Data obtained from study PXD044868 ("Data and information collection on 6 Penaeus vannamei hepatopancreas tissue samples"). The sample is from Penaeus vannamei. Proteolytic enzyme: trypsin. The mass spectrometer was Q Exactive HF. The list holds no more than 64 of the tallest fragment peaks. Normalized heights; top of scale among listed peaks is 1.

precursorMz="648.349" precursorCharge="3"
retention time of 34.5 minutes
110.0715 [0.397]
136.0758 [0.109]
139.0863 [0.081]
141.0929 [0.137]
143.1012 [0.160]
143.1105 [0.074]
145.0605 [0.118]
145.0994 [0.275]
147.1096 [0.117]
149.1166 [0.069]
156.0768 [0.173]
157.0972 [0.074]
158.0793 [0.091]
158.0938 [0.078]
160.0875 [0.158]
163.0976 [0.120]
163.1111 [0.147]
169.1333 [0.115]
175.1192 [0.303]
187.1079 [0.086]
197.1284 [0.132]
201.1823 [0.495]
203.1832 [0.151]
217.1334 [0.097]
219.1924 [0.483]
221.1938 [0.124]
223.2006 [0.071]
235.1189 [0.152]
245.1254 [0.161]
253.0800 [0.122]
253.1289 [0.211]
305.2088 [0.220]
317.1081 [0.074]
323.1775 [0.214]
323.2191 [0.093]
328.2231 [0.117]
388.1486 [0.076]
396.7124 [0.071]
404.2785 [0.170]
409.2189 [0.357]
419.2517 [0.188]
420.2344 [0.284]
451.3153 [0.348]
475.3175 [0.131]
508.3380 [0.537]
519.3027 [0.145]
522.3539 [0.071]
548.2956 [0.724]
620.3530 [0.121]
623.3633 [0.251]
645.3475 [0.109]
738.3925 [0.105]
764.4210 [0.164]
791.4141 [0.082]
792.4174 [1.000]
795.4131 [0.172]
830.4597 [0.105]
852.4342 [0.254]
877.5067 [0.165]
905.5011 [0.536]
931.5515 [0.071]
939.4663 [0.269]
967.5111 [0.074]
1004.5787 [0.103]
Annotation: 792.4174 is b4, 548.2956 is b2, 508.3380 is y2, 905.5011 is b5, 451.3153 is y1, 939.4663 is y7, 852.4342 is y6, 623.3633 is y3, 419.2517 is b1, 795.4131 is y5, 877.5067 is a5, 764.4210 is a4, 645.3475 is b3, 738.3925 is y4, 1004.5787 is b6, 317.1081 is internal-SGGD
Interpretation: [+304.2054]-NEPFIVSGGDDGK[+304.2054]
Confidence: high, 99%
Not ruled out: nothing close
Intensity explained: 40%; Bond coverage: 12 of 12; Measured neutral mass: 1942.025 Da; Order not fixed by the main ion series: none